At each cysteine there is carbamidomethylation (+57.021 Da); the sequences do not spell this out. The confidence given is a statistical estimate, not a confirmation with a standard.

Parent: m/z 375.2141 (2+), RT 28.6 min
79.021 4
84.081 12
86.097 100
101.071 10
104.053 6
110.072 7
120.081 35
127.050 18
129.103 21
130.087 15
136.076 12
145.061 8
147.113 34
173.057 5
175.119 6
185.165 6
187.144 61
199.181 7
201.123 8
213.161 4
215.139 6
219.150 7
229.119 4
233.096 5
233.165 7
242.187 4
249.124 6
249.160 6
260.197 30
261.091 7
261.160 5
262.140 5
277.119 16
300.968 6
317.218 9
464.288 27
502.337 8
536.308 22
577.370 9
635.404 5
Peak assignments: y1 +K 147.113, y2 +L 260.197, y3 +G 317.218, y4 +F 464.288, y5 +I 577.370, b2 +GD 173.057, y1-H2O 129.103, y1-NH3 130.087, y2-H2O 242.187, a2 145.061, internal DI-CO 201.123, internal DI 229.119, internal IF-CO 233.165, internal IF 261.160, imm. K-NH3 84.081, imm. L/I 86.097, imm. F 120.081
Peptide call: GDIFGLK, 99%
Molecular formula: C35H56N8O10 | Share of listed intensity explained: 58% | Backbone bonds with an ion: 5 of 6 | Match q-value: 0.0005 | Observed mass: 748.414 Da

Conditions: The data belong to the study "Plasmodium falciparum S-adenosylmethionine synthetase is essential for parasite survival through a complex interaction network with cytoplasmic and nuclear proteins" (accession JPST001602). Sample details: organism: Plasmodium falciparum; strain: NF54; extract: streptavidin pull-down of biotinylated proteins; method: nanoLC-MS/MS Orbitrap Exploris 480 DDA positive mode. Digest: trypsin. Fragmentation used: HCD.